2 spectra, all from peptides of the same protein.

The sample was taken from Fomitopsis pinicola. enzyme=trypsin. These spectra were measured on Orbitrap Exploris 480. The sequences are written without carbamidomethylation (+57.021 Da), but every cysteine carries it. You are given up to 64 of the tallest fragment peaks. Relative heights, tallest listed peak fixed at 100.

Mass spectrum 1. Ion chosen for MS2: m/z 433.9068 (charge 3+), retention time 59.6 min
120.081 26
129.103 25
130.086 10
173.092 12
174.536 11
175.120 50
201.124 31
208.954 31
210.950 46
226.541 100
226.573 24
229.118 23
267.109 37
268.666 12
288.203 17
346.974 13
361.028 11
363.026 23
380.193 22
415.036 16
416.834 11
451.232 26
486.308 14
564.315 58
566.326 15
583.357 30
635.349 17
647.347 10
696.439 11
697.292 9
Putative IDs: {"EHLALTAEFLR": 0.99}
Peak identities:
120.081 26 imm F
129.103 25 unknown
130.086 10 unknown
173.092 12 unknown
174.536 11 unknown
175.120 50 y1
201.124 31 unknown
208.954 31 unknown
210.950 46 unknown
226.541 100 unknown
226.573 24 unknown
229.118 23 unknown
267.109 37 b2
268.666 12 unknown
288.203 17 y2
346.974 13 unknown
361.028 11 unknown
363.026 23 unknown
380.193 22 b3
415.036 16 unknown
416.834 11 unknown
451.232 26 b4
486.308 14 unknown
564.315 58 b5
566.326 15 unknown
583.357 30 unknown
635.349 17 y5
647.347 10 b6-H2O
696.439 11 unknown
697.292 9 unknown

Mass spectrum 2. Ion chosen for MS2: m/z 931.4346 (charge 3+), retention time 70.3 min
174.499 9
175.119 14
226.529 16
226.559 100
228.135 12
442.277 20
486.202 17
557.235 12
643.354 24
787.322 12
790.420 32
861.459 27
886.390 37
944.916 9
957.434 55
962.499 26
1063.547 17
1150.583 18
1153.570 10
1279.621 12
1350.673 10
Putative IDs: {"HELDEYVAPVCEAESTTAFSNPAVR": 0.99}
Peak identities:
174.499 9 unknown
175.119 14 y1
226.529 16 unknown
226.559 100 unknown
228.135 12 unknown
442.277 20 y4
486.202 17 int PVCE
557.235 12 int PVCEA
643.354 24 y6
787.322 12 b6
790.420 32 y7
861.459 27 y8
886.390 37 b7
944.916 9 unknown
957.434 55 b8
962.499 26 y9
1063.547 17 y10
1150.583 18 y11
1153.570 10 b10
1279.621 12 y12
1350.673 10 y13

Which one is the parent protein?
Cytochrome b-c1 complex subunit 2, mitochondrial (FOMPIDRAFT_1023992, S8E5T2, Fomitopsis schrenkii).

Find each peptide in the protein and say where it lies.
EHLALTAEFLR (96-106), HELDEYVAPVCEAESTTAFSNPAVR (128-152).

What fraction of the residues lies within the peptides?
9% (36 of 423 residues).